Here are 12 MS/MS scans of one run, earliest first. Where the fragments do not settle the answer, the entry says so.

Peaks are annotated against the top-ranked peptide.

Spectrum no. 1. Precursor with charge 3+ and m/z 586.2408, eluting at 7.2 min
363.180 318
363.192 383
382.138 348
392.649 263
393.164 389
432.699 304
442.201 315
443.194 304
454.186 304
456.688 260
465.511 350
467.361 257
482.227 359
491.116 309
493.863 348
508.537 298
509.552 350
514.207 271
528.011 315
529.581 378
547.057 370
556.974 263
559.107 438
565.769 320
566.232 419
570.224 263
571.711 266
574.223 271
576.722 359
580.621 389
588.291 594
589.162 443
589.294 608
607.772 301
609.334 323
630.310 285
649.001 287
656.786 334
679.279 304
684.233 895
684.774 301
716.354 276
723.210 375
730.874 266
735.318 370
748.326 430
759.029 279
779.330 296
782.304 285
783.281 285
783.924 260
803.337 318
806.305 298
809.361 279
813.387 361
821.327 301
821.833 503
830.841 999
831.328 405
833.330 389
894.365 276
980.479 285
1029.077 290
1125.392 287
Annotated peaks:
363.192: y3
588.291: y5
748.326: y6
894.365: b8
821.327: y14-H2O++
821.833: y14-NH3++
382.138: b7-H2O++
First choice: PPSC(cam)HSDIDC(cam)PQTDK, 50% or another sequence or form, 50%

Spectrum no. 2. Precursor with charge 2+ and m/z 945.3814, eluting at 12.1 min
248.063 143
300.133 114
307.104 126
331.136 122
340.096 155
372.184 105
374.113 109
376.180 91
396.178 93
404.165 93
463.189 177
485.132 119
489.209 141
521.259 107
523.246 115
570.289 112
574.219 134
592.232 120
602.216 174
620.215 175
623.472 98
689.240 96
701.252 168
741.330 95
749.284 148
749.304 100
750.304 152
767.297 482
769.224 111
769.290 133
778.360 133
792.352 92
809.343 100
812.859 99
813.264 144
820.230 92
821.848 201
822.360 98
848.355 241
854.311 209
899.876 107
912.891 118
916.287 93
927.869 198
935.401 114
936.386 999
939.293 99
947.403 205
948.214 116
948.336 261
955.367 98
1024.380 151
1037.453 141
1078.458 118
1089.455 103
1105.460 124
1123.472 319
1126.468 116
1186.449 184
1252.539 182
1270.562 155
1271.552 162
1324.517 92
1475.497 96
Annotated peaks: nothing assigned
First choice: unidentified

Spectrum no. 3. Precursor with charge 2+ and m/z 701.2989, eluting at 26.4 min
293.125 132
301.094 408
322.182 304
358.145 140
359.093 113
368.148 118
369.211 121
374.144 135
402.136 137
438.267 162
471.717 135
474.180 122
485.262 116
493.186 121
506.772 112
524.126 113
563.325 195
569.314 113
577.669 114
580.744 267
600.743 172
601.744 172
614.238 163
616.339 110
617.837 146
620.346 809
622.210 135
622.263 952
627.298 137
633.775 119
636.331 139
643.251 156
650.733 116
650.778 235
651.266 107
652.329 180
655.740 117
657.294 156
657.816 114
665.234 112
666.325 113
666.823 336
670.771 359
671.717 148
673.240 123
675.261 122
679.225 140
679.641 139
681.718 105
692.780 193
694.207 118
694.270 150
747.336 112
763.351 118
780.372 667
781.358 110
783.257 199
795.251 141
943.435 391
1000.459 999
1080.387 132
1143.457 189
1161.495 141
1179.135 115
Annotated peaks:
322.182: y2
563.325: y4
620.346: y5
780.372: y6
943.435: y7
1000.459: y8
580.744: y9++
622.263: y10++
650.778: y11++
402.136: b4
622.210: b6
763.351: y6-NH3
1143.457: y9-NH3
374.144: a4
692.780: prec-NH3++
301.094: internal GT(-h2o)C(cam)
First choice: TGT(-h2o)C(cam)GYC(cam)GLQFR, 80% or T(-h2o)GTC(cam)GYC(cam)GLQFR, 10%
Localization is not certain.

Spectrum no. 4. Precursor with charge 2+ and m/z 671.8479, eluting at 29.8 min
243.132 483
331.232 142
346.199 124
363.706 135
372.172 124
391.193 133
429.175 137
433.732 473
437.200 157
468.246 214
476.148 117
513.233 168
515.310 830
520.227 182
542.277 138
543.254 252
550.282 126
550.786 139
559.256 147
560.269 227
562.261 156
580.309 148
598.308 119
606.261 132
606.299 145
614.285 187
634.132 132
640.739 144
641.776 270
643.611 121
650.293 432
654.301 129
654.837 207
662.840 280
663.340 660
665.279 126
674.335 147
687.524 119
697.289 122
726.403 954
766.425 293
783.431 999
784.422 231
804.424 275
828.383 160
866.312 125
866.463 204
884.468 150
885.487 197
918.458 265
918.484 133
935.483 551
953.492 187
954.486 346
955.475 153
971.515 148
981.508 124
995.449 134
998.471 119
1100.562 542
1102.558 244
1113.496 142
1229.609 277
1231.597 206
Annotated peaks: nothing assigned
First choice: not identified

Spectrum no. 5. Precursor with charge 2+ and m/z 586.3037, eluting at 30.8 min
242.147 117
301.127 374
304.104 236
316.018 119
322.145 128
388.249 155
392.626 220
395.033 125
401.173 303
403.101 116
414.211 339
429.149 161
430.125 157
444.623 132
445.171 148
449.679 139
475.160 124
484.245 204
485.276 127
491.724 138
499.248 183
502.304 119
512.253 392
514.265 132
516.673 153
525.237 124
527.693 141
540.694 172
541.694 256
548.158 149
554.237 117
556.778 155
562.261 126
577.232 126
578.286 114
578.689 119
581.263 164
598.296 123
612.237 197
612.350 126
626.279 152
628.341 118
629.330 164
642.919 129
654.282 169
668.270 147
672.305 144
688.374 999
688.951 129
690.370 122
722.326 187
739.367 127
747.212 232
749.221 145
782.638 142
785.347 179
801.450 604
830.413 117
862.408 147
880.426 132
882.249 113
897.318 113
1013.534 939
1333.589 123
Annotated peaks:
388.249: y3
502.304: y4
688.374: y5
801.450: y6
1013.534: y8
484.245: b5
485.276: y4-NH3
880.426: b8-NH3
414.211: internal LWN
First choice: SAET(-h2o)LWNIQK, 50% or SAE(-h2o)TLWNIQK, 25% or S(-h2o)AETLWNIQK, 10%
Localization is not certain.

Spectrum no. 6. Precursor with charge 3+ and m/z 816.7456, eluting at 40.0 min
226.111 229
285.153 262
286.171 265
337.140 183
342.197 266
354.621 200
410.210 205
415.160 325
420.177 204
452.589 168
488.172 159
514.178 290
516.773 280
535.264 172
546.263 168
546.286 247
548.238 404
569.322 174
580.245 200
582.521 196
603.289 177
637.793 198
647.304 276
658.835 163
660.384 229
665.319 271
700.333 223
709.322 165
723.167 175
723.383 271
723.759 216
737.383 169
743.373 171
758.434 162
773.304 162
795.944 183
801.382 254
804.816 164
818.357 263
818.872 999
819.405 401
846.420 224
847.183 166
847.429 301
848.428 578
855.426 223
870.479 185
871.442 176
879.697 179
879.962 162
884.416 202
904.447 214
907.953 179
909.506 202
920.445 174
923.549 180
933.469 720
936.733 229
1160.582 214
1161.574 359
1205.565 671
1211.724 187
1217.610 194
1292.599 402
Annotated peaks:
846.420: y8
933.469: y9
1160.582: y11
1217.610: y12
420.177: b4
548.238: b5
647.304: b6
516.773: b9++
700.333: y14-NH3++
801.382: b7-NH3
First choice: AAYNQVK(carb)TIAQGNLSNTDVQAAK, 40% or another sequence or form, 60%

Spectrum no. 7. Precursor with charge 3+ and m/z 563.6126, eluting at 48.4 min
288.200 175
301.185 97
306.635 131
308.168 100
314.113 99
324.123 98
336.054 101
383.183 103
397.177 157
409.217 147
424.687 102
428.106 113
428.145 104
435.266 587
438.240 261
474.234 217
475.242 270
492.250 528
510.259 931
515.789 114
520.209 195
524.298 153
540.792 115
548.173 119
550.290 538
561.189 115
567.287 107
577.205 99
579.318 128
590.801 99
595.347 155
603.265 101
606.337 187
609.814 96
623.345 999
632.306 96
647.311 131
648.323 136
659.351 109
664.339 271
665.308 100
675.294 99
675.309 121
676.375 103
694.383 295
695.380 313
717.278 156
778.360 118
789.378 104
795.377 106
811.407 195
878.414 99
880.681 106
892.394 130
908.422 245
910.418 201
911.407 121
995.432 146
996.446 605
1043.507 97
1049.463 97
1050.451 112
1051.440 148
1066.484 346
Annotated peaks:
288.200: y2
435.266: y3
550.290: y4
664.339: y5
811.407: y6
908.422: y7
995.432: y8
1066.484: y9
308.168: b3
409.217: b4
510.259: b5
623.345: b6
694.383: b7
878.414: b9
647.311: y5-NH3
1049.463: y9-NH3
632.306: y11-NH3++
492.250: b5-H2O
676.375: b7-H2O
595.347: a6
397.177: internal HGTT
First choice: LHGTTLASD(-h2o)FNDFIR, 80% or LHGTTLAS(-h2o)DFNDFIR, 10%
Localization is not certain.

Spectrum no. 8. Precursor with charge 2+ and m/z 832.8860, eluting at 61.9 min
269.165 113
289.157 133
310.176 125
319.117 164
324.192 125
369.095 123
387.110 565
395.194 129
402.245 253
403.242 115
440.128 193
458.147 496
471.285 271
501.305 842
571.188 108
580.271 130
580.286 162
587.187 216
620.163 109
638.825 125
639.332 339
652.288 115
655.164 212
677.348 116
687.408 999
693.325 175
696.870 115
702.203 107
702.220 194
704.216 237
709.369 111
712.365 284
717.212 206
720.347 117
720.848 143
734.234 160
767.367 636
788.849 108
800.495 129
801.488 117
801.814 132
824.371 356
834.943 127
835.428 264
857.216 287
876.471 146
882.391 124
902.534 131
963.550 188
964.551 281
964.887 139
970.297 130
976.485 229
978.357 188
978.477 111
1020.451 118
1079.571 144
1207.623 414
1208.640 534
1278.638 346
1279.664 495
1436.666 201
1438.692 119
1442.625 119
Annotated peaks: nothing assigned
First choice: no peptide assigned

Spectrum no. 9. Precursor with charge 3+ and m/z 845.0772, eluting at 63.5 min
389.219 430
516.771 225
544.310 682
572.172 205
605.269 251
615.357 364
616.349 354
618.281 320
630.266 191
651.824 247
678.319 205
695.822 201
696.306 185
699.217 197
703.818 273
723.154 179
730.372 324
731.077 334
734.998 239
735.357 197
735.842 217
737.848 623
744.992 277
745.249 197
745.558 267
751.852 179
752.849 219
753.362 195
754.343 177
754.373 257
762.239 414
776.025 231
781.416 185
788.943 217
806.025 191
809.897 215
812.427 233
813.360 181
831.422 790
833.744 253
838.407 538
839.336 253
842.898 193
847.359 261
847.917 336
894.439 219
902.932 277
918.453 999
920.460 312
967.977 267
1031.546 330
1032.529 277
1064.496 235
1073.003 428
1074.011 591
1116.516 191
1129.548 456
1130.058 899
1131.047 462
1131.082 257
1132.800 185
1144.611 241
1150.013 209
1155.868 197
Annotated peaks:
544.310: y4
615.357: y5
730.372: y6
831.422: y7
918.453: y8
1031.546: y9
1144.611: y10
1073.003: y18++
1129.548: y19++
389.219: b3
751.852: b12++
1064.496: y18-NH3++
605.269: b10-NH3++
842.898: b14-H2O++
1130.058: y19++ 13C
First choice: FQLPDWHTNSYLLSTN(deam)AQLQR, 90%
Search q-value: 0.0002

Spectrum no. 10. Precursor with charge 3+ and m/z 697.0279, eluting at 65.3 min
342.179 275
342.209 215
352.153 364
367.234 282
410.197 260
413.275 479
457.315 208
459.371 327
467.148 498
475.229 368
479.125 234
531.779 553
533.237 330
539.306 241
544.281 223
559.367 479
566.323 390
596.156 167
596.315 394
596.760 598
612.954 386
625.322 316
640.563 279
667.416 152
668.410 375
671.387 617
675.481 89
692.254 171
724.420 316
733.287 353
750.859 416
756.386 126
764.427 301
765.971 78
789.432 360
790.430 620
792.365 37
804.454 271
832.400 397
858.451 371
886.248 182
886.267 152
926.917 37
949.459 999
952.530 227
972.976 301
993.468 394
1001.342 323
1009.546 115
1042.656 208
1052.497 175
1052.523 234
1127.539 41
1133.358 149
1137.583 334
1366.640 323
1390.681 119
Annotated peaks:
559.367: y5
789.432: y7
949.459: y8
475.229: y8++
832.400: y15++
1009.546: y18++
667.416: b6
724.420: b7
952.530: b9
First choice: AILQQLGLN(deam)STC(cam)DDSILVK, 60% or AILQQLGLNSTC(cam)DDSILVK selected as M+1, 5% or another sequence or form, 35%

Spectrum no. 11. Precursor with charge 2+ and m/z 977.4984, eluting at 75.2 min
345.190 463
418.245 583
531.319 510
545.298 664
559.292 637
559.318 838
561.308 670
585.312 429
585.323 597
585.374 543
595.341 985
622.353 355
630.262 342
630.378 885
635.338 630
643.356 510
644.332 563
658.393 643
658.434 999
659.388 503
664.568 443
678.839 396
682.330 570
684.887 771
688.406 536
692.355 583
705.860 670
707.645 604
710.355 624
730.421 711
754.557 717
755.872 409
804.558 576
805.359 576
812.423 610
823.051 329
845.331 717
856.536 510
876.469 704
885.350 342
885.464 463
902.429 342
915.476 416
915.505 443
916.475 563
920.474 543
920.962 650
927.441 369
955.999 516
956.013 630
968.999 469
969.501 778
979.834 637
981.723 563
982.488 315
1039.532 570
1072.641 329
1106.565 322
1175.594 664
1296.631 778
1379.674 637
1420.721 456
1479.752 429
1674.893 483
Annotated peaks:
635.338: y5
692.355: y6
1039.532: y9
1296.631: y11
920.962: y17++
559.318: b6
658.393: b7
915.505: b9
1420.721: b14
968.999: prec-NH3++
969.501: prec-NH3++ 13C
First choice: LGFAGLVQEISFGTTKDK(carb), 30% or LGFAGLVQEISFGTTK(carb)DK, 10% or another sequence or form, 60%
Localization is not certain.

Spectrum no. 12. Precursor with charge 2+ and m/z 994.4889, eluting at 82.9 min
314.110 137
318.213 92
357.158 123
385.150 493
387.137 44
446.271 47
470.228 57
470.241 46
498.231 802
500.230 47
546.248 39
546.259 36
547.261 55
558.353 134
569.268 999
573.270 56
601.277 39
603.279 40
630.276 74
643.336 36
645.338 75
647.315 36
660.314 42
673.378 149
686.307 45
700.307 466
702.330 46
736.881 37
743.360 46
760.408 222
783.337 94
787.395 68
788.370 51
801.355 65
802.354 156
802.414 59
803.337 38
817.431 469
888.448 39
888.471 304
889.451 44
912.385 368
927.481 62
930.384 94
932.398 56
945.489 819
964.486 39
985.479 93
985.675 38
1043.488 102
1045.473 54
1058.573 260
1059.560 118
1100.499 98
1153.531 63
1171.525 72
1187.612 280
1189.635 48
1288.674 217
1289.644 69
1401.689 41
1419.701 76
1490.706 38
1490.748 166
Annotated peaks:
558.353: y5
673.378: y6
760.408: y7
817.431: y8
888.471: y9
945.489: y10
1058.573: y11
1187.612: y12
1288.674: y13
1419.701: y14
1490.748: y15
802.414: y16++
314.110: b3
385.150: b4
498.231: b5
569.268: b6
700.307: b7
801.355: b8
930.384: b9
1043.488: b10
1100.499: b11
1171.525: b12
927.481: y10-H2O
1401.689: y14-H2O
783.337: b8-H2O
912.385: b9-H2O
1153.531: b12-H2O
470.241: a5
985.479: prec-H2O++
First choice: C(pyrocam)IGAIAMTELGAGSDLQGIK, 70% or another sequence or form, 30%

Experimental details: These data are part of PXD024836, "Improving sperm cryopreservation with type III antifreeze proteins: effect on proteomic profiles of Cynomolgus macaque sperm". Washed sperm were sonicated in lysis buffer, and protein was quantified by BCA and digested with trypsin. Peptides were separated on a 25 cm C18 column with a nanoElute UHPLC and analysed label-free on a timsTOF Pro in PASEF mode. Experimental condition: organism: Macaca fascicularis; material: sperm. The digestion used trypsin. Measurements were performed with timsTOF Pro as the instrument.